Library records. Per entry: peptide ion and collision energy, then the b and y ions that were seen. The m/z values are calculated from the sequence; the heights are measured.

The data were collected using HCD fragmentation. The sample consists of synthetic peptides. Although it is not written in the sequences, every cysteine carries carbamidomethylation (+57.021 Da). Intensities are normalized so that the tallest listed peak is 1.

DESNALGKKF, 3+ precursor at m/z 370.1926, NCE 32
<166.086, 0.390> y1
<240.152, 0.210> y4^2
<245.077, 0.410> b2
<294.181, 1.000> y2
<296.694, 0.170> y5^2
<332.109, 0.050> b3
<332.213, 0.200> y6^2
<389.235, 0.180> y7^2
<422.276, 0.150> y3
<432.751, 0.250> y8^2
<446.152, 0.050> b4
<479.298, 0.860> y4
<517.189, 0.100> b5
<592.382, 0.370> y5
<663.419, 0.280> y6
<777.462, 0.020> y7

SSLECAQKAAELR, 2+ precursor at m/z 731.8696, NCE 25
<175.119, 0.210> y1
<288.155, 0.080> b3
<288.203, 0.850> y2
<417.198, 0.190> b4
<417.246, 0.110> y3
<488.283, 0.230> y4
<523.774, 0.510> y9^2
<559.320, 1.000> y5
<588.296, 0.540> y10^2
<644.838, 0.590> y11^2
<648.266, 0.100> b6
<687.415, 0.360> y6
<688.354, 0.110> y12^2
<776.324, 0.140> b7
<815.473, 0.350> y7
<886.510, 0.370> y8
<904.419, 0.140> b8
<975.456, 0.180> b9
<1046.541, 0.570> y9
<1175.536, 0.720> b11
<1288.620, 0.160> b12

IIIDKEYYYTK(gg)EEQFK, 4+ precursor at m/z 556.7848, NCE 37
<147.113, 0.420> y1
<227.175, 0.470> b2
<294.181, 0.650> y2
<340.259, 0.020> b3
<422.240, 0.230> y3
<461.735, 0.090> y6^2
<512.259, 0.130> y7^2
<551.282, 0.530> y4
<593.791, 0.060> y8^2
<680.325, 1.000> y5
<712.424, 0.060> b6
<821.375, 0.030> y11^2
<875.487, 0.060> b7
<885.423, 0.050> y12^2
<922.463, 0.460> y6
<942.936, 0.050> y13^2
<1023.511, 0.480> y7
<1186.574, 0.250> y8
<1349.637, 0.120> y9
<1512.701, 0.070> y10

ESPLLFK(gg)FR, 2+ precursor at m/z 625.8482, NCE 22
<175.119, 0.020> y1
<217.082, 0.030> b2
<322.187, 0.060> y2
<427.219, 0.050> b4
<517.811, 1.000> y7^2
<540.303, 0.080> b5
<561.327, 0.050> y8^2
<564.325, 0.150> y3
<687.371, 0.030> b6
<711.394, 0.330> y4
<824.478, 0.130> y5
<929.509, 0.010> b7
<937.562, 0.020> y6
<1034.615, 0.050> y7

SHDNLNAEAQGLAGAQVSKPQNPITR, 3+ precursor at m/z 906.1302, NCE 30
<175.119, 0.100> y1
<225.098, 0.590> b2
<340.125, 0.190> b3
<413.233, 0.050> y7^2
<454.168, 0.170> b4
<477.280, 0.060> y8^2
<486.303, 0.150> y4
<520.796, 0.060> y9^2
<567.252, 0.240> b5
<569.250, 0.140> b11^2
<600.346, 0.070> y5
<625.792, 0.020> b12^2
<661.310, 0.050> b13^2
<669.878, 0.020> y12^2
<681.295, 0.160> b6
<689.821, 0.060> b14^2
<698.389, 0.080> y13^2
<725.339, 0.020> b15^2
<728.405, 0.020> y6
<733.907, 0.120> y14^2
<752.332, 0.120> b7
<818.960, 0.140> y16^2
<825.458, 1.000> y7
<881.375, 0.160> b8
<882.989, 0.110> y17^2
<918.508, 0.160> y18^2
<952.412, 0.090> b9
<983.029, 0.160> y19^2
<1018.548, 0.190> y20^2
<1040.585, 0.380> y9
<1075.569, 0.280> y21^2
<1080.470, 0.110> b10
<1132.111, 0.060> y22^2
<1137.492, 0.110> b11
<1139.653, 0.120> y10
<1189.133, 0.130> y23^2
<1246.646, 0.220> y24^2
<1250.576, 0.090> b12
<1267.712, 0.110> y11
<1321.613, 0.080> b13
<1338.749, 0.030> y12
<1395.770, 0.140> y13
<1449.672, 0.030> b15
<1466.807, 0.090> y14

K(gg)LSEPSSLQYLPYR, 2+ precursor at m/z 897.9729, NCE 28
<175.119, 0.050> y1
<338.182, 0.010> y2
<356.229, 0.270> b2
<435.235, 0.500> y3
<443.261, 0.170> b3
<548.319, 0.130> y4
<572.304, 0.310> b4
<612.325, 0.030> y10^2
<669.357, 0.010> b5
<711.382, 0.090> y5
<756.389, 0.010> b6
<839.441, 0.090> y6
<843.421, 0.020> b7
<952.525, 0.040> y7
<956.505, 0.040> b8
<1039.557, 0.050> y8
<1084.563, 0.030> b9
<1126.589, 0.050> y9
<1223.642, 1.000> y10
<1247.627, 0.040> b10
<1352.684, 0.160> y11
<1360.711, 0.100> b11
<1439.717, 0.550> y12
<1552.801, 0.070> y13

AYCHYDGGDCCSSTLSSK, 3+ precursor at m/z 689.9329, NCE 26
<147.113, 0.060> y1
<234.145, 0.160> y2
<235.108, 0.080> b2
<321.177, 0.320> y3
<355.190, 0.020> y7^2
<395.138, 0.020> b3
<434.261, 0.130> y4
<435.205, 0.160> y8^2
<515.221, 0.400> y9^2
<520.182, 0.300> b9^2
<532.197, 0.040> b4
<535.309, 0.200> y5
<572.734, 0.060> y10^2
<600.198, 0.240> b10^2
<622.341, 0.470> y6
<629.756, 0.050> y12^2
<680.213, 0.080> b11^2
<687.269, 0.020> y13^2
<695.261, 0.060> b5
<709.373, 1.000> y7
<723.729, 0.060> b12^2
<768.801, 0.020> y14^2
<810.288, 0.130> b6
<817.769, 0.020> b14^2
<837.330, 0.020> y15^2
<867.309, 0.070> b7
<869.403, 0.680> y8
<917.345, 0.180> y16^2
<917.827, 0.180> b16^2
<924.331, 0.140> b8
<998.877, 0.020> y17^2
<1029.434, 0.140> y9
<1039.357, 0.470> b9
<1199.388, 0.130> b10